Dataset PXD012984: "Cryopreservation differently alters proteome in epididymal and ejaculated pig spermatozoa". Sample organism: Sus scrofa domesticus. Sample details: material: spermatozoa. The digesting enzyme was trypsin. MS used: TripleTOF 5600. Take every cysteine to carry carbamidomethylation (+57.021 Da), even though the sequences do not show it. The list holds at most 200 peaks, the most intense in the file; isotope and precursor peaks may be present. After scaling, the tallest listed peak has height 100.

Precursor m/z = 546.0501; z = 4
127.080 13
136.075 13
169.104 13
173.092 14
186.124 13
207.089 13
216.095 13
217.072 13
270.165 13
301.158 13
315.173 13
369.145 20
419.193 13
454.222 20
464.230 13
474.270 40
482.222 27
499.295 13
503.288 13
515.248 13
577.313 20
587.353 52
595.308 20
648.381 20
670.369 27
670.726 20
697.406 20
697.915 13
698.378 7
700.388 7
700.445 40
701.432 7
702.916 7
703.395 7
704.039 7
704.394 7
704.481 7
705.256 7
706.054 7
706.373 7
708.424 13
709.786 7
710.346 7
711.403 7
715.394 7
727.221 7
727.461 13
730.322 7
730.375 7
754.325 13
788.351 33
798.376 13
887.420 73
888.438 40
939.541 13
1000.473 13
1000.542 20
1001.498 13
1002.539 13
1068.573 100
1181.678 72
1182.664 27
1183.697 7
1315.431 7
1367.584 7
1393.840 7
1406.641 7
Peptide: ATDGKWEVLIGSSHILTPTR, probability 90%
Mods: none
Molecular formula: C97H157N27O30
Monoisotopic mass: 2180.1590 Da
Error: +5.6 ppm
Bond coverage: 9 of 19
What each peak is: y4+ 474.270; y5+ +L 587.353; y6+ +I 700.445; y10+ 1068.573; y11+ +I 1181.678; y13+ +VL 1393.840; y13++ 697.406; y18+++ 670.369; y19+++ +T 704.039; b2+ +AT 173.092; b7+ 788.351; b8+ +V 887.420; internal-GK 186.124